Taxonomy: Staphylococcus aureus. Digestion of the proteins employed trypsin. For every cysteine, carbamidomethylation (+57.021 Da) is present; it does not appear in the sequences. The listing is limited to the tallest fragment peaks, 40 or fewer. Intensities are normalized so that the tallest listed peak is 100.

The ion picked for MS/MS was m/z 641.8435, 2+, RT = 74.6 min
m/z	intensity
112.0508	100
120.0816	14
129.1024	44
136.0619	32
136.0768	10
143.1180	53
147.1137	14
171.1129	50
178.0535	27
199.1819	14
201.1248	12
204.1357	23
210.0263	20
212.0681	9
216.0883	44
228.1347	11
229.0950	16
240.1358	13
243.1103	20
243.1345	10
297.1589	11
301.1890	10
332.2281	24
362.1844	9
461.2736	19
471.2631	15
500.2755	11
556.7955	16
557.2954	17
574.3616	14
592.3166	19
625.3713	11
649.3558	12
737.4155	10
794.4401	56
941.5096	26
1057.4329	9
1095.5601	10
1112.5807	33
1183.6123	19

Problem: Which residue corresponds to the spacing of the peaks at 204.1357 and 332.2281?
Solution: Gap 128.0924: lysine (K), residue mass 128.0950.

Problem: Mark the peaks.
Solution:
* 147.1137 = y1
* 204.1357 = y2
* 332.2281 = y3
* 461.2736 = y4
* 574.3616 = y5
* 737.4155 = y6
* 794.4401 = y7
* 941.5096 = y8
* 471.2631 = y8^2
* 1112.5807 = y10
* 556.7955 = y10^2
* 1183.6123 = y11
* 592.3166 = y11^2
* 171.1129 = b2
* 228.1347 = b3
* 129.1024 = y1-18
* 1095.5601 = y10-17
* 143.1180 = a2
* 243.1103 = internal AGN
* 243.1345 = internal IE
* 120.0816 = imm F
* 136.0768 = imm Y
* 557.2954 = y10^2+i

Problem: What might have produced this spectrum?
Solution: VAGNFGYIEKGK
Estimated confidence: high, 99%

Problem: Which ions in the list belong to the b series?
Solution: b2 and b3.

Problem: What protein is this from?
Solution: Exported protein (CV021_12380, A0A0D1GQ07), residues 134 to 145 (not unique: other genes encoding it, 4).